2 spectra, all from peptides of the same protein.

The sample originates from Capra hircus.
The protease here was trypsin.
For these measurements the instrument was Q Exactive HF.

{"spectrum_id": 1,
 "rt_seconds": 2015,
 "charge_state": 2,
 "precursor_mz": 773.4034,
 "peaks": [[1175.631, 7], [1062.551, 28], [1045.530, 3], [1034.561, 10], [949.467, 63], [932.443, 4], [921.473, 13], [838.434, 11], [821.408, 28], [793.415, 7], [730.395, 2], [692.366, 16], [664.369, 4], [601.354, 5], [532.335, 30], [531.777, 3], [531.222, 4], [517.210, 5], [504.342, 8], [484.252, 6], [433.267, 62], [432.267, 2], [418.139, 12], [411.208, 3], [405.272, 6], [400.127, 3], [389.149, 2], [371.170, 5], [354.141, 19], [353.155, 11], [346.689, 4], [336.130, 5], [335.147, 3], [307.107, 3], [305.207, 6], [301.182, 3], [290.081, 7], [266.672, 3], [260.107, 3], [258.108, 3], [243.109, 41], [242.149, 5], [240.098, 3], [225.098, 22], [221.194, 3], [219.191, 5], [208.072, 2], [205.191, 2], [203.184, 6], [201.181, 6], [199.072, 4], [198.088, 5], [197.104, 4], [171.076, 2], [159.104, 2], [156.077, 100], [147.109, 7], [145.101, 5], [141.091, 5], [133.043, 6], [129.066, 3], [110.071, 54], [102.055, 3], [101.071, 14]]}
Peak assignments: {"101.071": "immonium Q", "102.055": "immonium E", "110.071": "immonium H", "133.043": "immonium C(cam)", "156.077": "y1", "225.098": "y2-H2O", "240.098": "int(EQ-H2O)", "242.149": "int(QL)", "243.109": "y2", "258.108": "int(EQ)", "260.107": "int(VC[Carbamidomethyl])", "290.081": "int(C[Carbamidomethyl]E)", "353.155": "y3-H2O", "354.141": "y3-NH3", "371.170": "y3", "389.149": "int(VC[Carbamidomethyl]E)", "400.127": "int(C[Carbamidomethyl]EQ-H2O)", "405.272": "a1", "418.139": "int(C[Carbamidomethyl]EQ)", "433.267": "b1", "484.252": "y4", "504.342": "a2", "531.222": "int(C[Carbamidomethyl]EQL)", "532.335": "b2", "664.369": "a3", "692.366": "b3", "793.415": "a4", "821.408": "b4", "921.473": "a5", "932.443": "b5-NH3", "949.467": "b5", "1034.561": "a6", "1045.530": "b6-NH3", "1062.551": "b6", "1175.631": "b7"}
Best candidate: [iTRAQ8plex]-QVC[Carbamidomethyl]EQLIQSH (secure)

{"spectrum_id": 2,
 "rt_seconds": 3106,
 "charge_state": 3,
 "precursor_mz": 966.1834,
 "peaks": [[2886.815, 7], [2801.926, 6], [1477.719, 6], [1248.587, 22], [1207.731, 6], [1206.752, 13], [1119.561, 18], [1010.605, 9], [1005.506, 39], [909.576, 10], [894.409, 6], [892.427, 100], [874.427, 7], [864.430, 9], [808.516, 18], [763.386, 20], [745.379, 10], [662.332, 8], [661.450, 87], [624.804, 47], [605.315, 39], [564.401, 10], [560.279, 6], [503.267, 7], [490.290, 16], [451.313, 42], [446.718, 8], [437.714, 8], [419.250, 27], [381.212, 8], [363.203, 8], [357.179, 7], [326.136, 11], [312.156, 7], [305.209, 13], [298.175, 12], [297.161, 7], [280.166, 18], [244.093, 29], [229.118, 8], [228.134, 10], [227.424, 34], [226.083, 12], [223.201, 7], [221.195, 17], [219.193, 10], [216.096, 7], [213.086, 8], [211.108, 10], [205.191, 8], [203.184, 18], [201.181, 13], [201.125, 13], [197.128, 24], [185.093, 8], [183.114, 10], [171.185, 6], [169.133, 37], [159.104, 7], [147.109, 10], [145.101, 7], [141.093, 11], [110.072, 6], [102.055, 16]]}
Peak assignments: {"102.055": "immonium E", "169.133": "int(PV-CO)", "197.128": "int(PV)", "211.108": "int(EV-H2O)", "213.086": "int(DP)", "216.096": "int(NE-CO)", "228.134": "int(IN)", "229.118": "int(EV)", "244.093": "int(NE)", "280.166": "int(PVT-H2O)", "298.175": "int(PVT)", "305.209": "tag ion", "419.250": "b1", "451.313": "y1", "490.290": "b2", "564.401": "y2", "605.315": "b3", "661.450": "y3", "662.332": "b4", "745.379": "b5-H2O", "763.386": "b5", "808.516": "y4", "864.430": "a6", "874.427": "b6-H2O", "892.427": "b6", "909.576": "y5", "1005.506": "b7", "1010.605": "y6", "1119.561": "b8", "1206.752": "y8", "1248.587": "b9"}
Best candidate: [iTRAQ8plex]-NADGTEINEVEVDPVTTFPLK[iTRAQ8plex] (secure)

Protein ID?
Collagen alpha-1(XIV) chain (COL14A1, A0A452FPV4).